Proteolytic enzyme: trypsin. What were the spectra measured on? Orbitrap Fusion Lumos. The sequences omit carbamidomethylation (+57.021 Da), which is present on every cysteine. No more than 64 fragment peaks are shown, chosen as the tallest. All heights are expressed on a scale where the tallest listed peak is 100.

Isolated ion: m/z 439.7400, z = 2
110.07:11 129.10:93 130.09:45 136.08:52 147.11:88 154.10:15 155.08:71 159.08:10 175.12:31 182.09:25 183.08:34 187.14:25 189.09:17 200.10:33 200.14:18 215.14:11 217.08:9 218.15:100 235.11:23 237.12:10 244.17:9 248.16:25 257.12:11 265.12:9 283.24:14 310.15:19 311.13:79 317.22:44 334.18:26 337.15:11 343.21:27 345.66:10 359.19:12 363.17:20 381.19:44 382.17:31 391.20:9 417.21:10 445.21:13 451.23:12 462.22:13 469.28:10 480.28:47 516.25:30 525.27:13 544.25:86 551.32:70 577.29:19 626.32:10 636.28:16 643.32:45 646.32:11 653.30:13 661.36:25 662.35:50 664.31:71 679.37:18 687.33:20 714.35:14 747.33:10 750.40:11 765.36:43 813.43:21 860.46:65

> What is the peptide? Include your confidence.
  QAQAYVAK (99%)

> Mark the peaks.
129.10 → y1-H2O
130.09 → y1-NH3
136.08 → imm Y
147.11 → y1
182.09 → b2-H2O
183.08 → b2-NH3
200.10 → b2
200.14 → y2-H2O
218.15 → y2
235.11 → int(AY)
310.15 → b3-H2O
311.13 → b3-NH3
317.22 → y3
334.18 → int(AYV)
363.17 → int(QAY)
381.19 → b4-H2O
382.17 → b4-NH3
480.28 → y4
544.25 → b5-H2O
551.32 → y5
643.32 → b6-H2O
662.35 → y6-NH3
679.37 → y6
714.35 → b7-H2O
750.40 → y7

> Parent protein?
C2HC/C3H-type domain-containing protein (g.35379, A0A1B6F175, Cuerna arida), residues 306 to 313.